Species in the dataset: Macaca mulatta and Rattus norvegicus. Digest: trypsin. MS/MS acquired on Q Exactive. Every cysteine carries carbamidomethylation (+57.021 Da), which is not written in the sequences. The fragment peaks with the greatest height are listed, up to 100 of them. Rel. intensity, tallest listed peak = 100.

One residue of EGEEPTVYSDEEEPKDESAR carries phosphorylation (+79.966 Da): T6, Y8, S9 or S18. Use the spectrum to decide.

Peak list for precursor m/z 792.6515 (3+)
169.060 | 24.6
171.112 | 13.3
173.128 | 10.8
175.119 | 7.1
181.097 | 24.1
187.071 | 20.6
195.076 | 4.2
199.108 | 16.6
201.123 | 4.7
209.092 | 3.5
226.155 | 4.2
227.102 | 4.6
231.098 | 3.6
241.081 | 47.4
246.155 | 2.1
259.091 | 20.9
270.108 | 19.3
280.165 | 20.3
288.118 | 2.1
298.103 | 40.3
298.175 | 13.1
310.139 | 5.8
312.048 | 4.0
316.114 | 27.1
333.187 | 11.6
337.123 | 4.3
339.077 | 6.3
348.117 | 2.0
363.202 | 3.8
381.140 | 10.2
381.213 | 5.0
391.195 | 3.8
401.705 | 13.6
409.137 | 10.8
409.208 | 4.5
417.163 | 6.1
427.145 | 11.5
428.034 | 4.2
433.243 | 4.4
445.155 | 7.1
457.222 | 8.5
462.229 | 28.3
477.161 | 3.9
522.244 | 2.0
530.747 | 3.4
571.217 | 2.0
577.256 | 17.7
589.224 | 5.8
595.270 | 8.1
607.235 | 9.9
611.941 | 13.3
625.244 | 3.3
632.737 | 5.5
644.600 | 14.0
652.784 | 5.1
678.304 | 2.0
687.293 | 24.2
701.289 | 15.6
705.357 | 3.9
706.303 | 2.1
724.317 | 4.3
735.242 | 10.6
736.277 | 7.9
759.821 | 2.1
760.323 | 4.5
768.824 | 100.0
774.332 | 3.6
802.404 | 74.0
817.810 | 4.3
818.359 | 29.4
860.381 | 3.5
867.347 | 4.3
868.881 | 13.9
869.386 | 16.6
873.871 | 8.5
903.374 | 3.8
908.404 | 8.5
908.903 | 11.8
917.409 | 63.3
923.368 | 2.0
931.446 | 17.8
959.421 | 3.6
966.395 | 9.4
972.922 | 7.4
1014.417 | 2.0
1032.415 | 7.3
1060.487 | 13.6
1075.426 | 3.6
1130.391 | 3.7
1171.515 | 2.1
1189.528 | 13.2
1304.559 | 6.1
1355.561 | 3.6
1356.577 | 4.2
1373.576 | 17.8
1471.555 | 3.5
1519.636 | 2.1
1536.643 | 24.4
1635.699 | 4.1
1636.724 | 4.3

y12++ at 736.277 and y12+ at 1471.555 can be explained by S9 but not by Y8. Supporting ion data: y12++ at 736.277, y13++ at 817.810 and y14++ at 867.347. Fit: S9, not T6. Checked against y4+ at 462.229, y7+ at 802.404 and y8+ at 931.446: S9 fits, no fit for S18. The modification resides on S9; written in full, EGEEPTVYS[+79.9663]DEEEPKDESAR.

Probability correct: 99%
Fragment assignments:
| m/z | ion |
|---|---|
| 169.060 | b2-H2O+ |
| 171.112 | internal-PT-CO |
| 173.128 | internal-TV-CO |
| 175.119 | y1+ |
| 181.097 | internal-PT-H2O |
| 187.071 | b2+ |
| 199.108 | internal-PT |
| 201.123 | internal-TV |
| 209.092 | internal-EP-H2O |
| 226.155 | internal-PK |
| 227.102 | internal-EP |
| 231.098 | internal-EE-CO |
| 241.081 | internal-EE-H2O |
| 246.155 | y2+ |
| 259.091 | internal-EE |
| 280.165 | internal-PTV-H2O |
| 288.118 | a3+ |
| 298.103 | b3-H2O+ |
| 298.175 | internal-PTV |
| 316.114 | b3+ |
| 333.187 | y3+ |
| 401.705 | y7++ |
| 417.163 | a4+ |
| 427.145 | b4-H2O+ |
| 445.155 | b4+ |
| 457.222 | y8-H2O++ |
| 462.229 | y4+ |
| 530.747 | y9++ |
| 577.256 | y5+ |
| 595.270 | y10++ |
| 625.244 | b6-H2O+ |
| 652.784 | y11++ |
| 687.293 | y12-H3PO4++ |
| 705.357 | y6+ |
| 724.317 | b7-H2O+ |
| 736.277 | y12++ |
| 768.824 | y13-H3PO4++ |
| 802.404 | y7+ |
| 817.810 | y13++ |
| 818.359 | y14-H3PO4++ |
| 867.347 | y14++ |
| 868.881 | y15-H3PO4++ |
| 869.386 | y15-H3PO4++ isotope |
| 917.409 | y16-H3PO4++ |
| 931.446 | y8+ |
| 966.395 | y16++ |
| 1060.487 | y9+ |
| 1171.515 | y10-H2O+ |
| 1189.528 | y10+ |
| 1304.559 | y11+ |
| 1373.576 | y12-H3PO4+ |
| 1471.555 | y12+ |
| 1536.643 | y13-H3PO4+ |
| 1635.699 | y14-H3PO4+ |